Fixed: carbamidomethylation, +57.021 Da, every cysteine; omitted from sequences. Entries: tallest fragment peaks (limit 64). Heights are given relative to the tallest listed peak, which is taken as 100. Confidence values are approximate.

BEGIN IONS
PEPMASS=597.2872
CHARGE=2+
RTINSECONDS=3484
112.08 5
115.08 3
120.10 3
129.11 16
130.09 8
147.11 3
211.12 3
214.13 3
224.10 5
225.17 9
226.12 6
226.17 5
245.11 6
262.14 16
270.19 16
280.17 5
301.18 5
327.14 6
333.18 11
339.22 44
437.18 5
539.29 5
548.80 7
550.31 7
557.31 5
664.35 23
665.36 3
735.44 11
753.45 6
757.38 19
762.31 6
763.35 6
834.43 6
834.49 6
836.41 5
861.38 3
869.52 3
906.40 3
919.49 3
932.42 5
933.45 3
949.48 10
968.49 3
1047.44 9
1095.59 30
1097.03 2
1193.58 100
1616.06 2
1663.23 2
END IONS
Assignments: 339.22 b3-H3PO4, 664.35 b7-H3PO4, 757.38 y8, 270.19 b2, 262.14 y2, 333.18 y3, 949.48 b10-H3PO4, 1047.44 b10, 550.31 b6-H3PO4, 245.11 y2-NH3, 762.31 b7, 437.18 b3, 932.42 b9, 147.11 y1, 861.38 b8
Sequence: RLS(+79.97)PGGNVADK (99%)
Intensity explained: 39% | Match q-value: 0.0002 | Observed mass: 1192.560 Da | Order taken from the database: R1-L2, P4-N7

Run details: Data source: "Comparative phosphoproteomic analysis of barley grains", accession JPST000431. Recorded for this sample: organism: Hordeum vulgare; material: seed embryo; extract: phosphopeptide enrichment (HAMMOC). Protease used: trypsin. Mass spectrometer used: TripleTOF 5600.